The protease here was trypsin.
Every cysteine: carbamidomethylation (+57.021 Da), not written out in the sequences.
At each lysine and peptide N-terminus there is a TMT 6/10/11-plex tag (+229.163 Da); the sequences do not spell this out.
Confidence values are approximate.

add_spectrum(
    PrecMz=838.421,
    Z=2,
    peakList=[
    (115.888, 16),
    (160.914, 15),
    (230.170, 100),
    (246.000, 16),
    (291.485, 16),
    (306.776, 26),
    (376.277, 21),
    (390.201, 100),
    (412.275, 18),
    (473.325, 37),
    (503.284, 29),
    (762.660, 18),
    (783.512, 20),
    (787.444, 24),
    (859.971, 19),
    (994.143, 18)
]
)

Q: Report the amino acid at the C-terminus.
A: K, that is, lysine.

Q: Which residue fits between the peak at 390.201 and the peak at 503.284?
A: The spacing comes out at 113.083. That corresponds to leucine or isoleucine (L/I), residue mass 113.084.

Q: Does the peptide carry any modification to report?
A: None.

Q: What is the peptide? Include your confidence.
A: CIPCEGPCPK (near certain, 99%)

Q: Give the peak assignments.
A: 376.28 [y_1], 473.33 [y_2], 787.44 [y_5], 390.20 [b_1], 503.28 [b_2], 230.17 [whole tag]

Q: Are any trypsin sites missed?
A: There are none.

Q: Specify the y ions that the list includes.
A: y1, y2 and y5.